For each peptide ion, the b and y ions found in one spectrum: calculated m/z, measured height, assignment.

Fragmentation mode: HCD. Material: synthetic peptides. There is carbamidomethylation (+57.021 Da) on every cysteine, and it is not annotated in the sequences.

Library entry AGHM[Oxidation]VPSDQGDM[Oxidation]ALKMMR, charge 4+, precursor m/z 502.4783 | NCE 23
175.119 ... 4 <y1>
256.618 ... 9 <b5 2+>
266.125 ... 3 <b3>
305.144 ... 23 <b6 2+>
348.660 ... 18 <b7 2+>
399.524 ... 4 <y10 3+>
406.174 ... 30 <b8 2+>
413.160 ... 15 <b4>
437.867 ... 9 <y11 3+>
448.729 ... 16 <y7 2+>
470.203 ... 17 <b9 2+>
499.228 ... 84 <y13 3+>
506.243 ... 10 <y8 2+>
512.229 ... 79 <b5>
534.754 ... 100 <y9 2+>
598.783 ... 71 <y10 2+>
656.296 ... 70 <y11 2+>
696.313 ... 12 <b7>
699.812 ... 58 <y12 2+>
748.339 ... 30 <y13 2+>
811.340 ... 12 <b8>

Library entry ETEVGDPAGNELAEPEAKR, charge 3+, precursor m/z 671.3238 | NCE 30
175.119 ... 6 <y1>
231.098 ... 9 <b2>
300.677 ... 3 <y5 2+>
303.214 ... 2 <y2>
360.140 ... 11 <b3>
374.251 ... 4 <y3>
400.717 ... 1 <y7 2+>
457.259 ... 1 <y8 2+>
459.209 ... 1 <b4>
503.294 ... 1 <y4>
521.780 ... 1 <y9 2+>
578.801 ... 2 <y10 2+>
600.346 ... 35 <y5>
607.312 ... 9 <y11 2+>
631.257 ... 1 <b6>
642.831 ... 4 <y12 2+>
691.357 ... 100 <y13 2+>
729.389 ... 13 <y6>
748.871 ... 7 <y14 2+>
777.381 ... 31 <y15 2+>
799.347 ... 1 <b8>
800.426 ... 27 <y7>
826.916 ... 11 <y16 2+>
856.368 ... 1 <b9>
891.437 ... 4 <y17 2+>
913.510 ... 15 <y8>
1042.553 ... 6 <y9>
1099.454 ... 1 <b11>
1156.596 ... 4 <y10>
1213.617 ... 9 <y11>
1284.654 ... 3 <y12>
1381.707 ... 2 <y13>

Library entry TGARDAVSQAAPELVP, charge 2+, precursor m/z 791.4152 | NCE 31
116.071 ... 11 <y1>
215.139 ... 5 <y2>
443.723 ... 7 <b9 2+>
479.241 ... 25 <b10 2+>
514.760 ... 16 <b11 2+>
554.318 ... 1 <y5>
563.286 ... 4 <b12 2+>
627.807 ... 12 <b13 2+>
671.347 ... 8 <b7>
684.349 ... 6 <b14 2+>
733.884 ... 2 <b15 2+>
758.379 ... 3 <b8>
886.438 ... 6 <b9>
957.475 ... 14 <b10>
1028.512 ... 100 <b11>
1254.607 ... 16 <b13>
1367.691 ... 10 <b14>
1466.760 ... 5 <b15>

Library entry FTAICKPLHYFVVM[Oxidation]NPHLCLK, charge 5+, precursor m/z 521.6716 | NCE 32
147.113 ... 100 <y1>
249.123 ... 27 <b2>
260.197 ... 33 <y2>
320.160 ... 6 <b3>
384.215 ... 18 <y6 2+>
420.228 ... 21 <y3>
493.260 ... 15 <b12 3+>
514.754 ... 14 <y8 2+>
533.312 ... 20 <y4>
558.615 ... 10 <y13 3+>
564.289 ... 28 <y9 2+>
613.823 ... 26 <y10 2+>
616.318 ... 15 <b10 2+>
628.660 ... 24 <y15 3+>
670.370 ... 12 <y5>
671.358 ... 26 <y16 3+>
687.357 ... 36 <y11 2+>
689.852 ... 9 <b11 2+>
724.702 ... 40 <y17 3+>
762.397 ... 26 <y18 3+>
767.423 ... 39 <y6>
768.889 ... 19 <y12 2+>
881.466 ... 16 <y7>
942.487 ... 21 <y15 2+>
1028.502 ... 15 <y8>
1127.570 ... 7 <y9>
1226.638 ... 7 <y10>

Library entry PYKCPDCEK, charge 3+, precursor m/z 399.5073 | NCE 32
147.113 ... 100 <y1>
436.186 ... 36 <y3>
468.699 ... 26 <y7 2+>
551.213 ... 38 <y4>
648.266 ... 71 <y5>
808.296 ... 46 <y6>

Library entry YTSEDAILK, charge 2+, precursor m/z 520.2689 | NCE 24
147.113 ... 5 <y1>
260.197 ... 6 <y2>
265.118 ... 36 <b2>
352.150 ... 1 <b3>
373.281 ... 2 <y3>
388.213 ... 1 <y7 2+>
438.737 ... 5 <y8 2+>
444.318 ... 4 <y4>
481.193 ... 1 <b4>
559.345 ... 9 <y5>
596.220 ... 1 <b5>
667.257 ... 1 <b6>
688.388 ... 11 <y6>
775.420 ... 100 <y7>
780.341 ... 1 <b7>
876.467 ... 37 <y8>
893.425 ... 1 <b8>